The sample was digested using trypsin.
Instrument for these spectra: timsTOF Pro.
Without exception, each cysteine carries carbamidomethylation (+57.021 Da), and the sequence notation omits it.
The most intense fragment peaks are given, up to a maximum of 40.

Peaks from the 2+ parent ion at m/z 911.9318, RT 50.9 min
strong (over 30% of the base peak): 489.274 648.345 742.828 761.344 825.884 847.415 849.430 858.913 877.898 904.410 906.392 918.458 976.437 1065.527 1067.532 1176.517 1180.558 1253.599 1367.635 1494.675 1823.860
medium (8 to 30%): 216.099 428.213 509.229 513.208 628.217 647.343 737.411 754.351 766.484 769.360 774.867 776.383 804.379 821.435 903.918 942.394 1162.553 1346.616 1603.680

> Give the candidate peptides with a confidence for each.
1. SQIQDADFAAESANLSR	0.99

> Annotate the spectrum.
216.099 is b_2, 428.213 is internal IQDA, 489.274 is y_4, 647.343 is y_6, 776.383 is y_7, 804.379 is y_15²⁺, 847.415 is y_8, 918.458 is y_9, 976.437 is b_9, 1065.527 is y_10, 1162.553 is y_11-H2O, 1176.517 is b_11, 1180.558 is y_11, 1494.675 is y_14